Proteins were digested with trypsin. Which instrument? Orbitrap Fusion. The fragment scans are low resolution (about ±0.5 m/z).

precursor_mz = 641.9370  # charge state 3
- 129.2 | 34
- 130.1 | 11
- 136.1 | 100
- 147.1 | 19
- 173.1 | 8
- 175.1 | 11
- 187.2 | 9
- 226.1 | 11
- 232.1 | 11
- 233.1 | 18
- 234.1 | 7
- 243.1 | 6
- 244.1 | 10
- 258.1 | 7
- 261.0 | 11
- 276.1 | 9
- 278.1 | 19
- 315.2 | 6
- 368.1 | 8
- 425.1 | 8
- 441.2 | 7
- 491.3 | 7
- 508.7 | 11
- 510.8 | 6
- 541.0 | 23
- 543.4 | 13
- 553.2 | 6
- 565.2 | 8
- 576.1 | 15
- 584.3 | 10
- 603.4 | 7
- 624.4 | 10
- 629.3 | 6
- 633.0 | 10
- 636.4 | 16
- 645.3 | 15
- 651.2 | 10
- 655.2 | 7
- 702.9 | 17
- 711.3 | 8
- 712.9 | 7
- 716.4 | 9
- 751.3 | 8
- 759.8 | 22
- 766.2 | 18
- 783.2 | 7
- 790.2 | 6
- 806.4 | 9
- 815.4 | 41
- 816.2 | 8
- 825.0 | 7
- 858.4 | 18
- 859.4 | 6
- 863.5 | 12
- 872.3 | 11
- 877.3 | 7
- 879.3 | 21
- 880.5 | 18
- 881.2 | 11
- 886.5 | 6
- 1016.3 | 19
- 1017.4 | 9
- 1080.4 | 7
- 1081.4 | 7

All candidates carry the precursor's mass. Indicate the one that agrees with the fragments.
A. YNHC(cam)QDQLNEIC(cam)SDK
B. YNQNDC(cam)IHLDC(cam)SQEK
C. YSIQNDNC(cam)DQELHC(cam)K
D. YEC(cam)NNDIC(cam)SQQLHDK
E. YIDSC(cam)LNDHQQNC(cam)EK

B
Looking at matched b and y ions, we get 7 for A, 15 for B, 3 for C, 4 for D and 5 for E.

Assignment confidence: 0.99
Assignments: y1-H2O at 129.2; imm(Y) at 136.1; y1 at 147.1; y2-H2O at 258.1; b2-NH3 at 261.0; y2 at 276.1; b2 at 278.1; y4 at 491.3; y8^2+ at 508.7; y9^2+ at 565.2; y10^2+ at 645.3; y5 at 651.2; y11^2+ at 702.9; y12^2+ at 759.8; y6 at 766.2; b13^2+ at 825.0; y7 at 879.3; y8 at 1016.3; y8 13C at 1017.4